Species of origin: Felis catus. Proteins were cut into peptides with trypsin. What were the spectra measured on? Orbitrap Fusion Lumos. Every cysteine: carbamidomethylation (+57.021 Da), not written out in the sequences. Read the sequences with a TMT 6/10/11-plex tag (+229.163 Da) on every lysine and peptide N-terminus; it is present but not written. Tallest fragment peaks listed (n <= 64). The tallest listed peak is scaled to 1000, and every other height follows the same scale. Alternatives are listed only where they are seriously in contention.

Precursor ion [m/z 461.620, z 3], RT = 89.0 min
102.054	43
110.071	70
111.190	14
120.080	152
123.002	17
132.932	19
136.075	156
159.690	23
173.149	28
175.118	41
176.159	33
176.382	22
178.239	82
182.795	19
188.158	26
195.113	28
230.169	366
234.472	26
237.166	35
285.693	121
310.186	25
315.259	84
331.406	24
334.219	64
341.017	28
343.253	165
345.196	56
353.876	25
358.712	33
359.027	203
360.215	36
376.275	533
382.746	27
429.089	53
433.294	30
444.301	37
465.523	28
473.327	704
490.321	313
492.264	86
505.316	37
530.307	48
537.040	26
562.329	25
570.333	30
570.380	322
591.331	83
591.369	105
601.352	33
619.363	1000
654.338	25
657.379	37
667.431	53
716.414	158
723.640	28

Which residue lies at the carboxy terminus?
Lysine (K).

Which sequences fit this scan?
{"IFEPPPPK": "secure"}

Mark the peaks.
102.054 (immonium E), 120.080 (immonium F), 195.113 (internal PP), 230.169 (whole tag), 237.166 (y2++), 285.693 (y3++), 315.259 (a1), 334.219 (y4++), 343.253 (b1), 376.275 (y1), 382.746 (y5++), 473.327 (y2), 490.321 (b2), 570.380 (y3), 591.369 (a3), 601.352 (b3-H2O), 619.363 (b3), 667.431 (y4), 716.414 (b4)

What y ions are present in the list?
y1, y2, y3, y4 and y5.

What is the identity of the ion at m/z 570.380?
The peak at m/z 570.380 is the ion y3, which here means the last 3 residues (PPK), charge 1+.

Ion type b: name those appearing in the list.
b1, b2, b3 and b4.

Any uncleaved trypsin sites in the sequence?
No.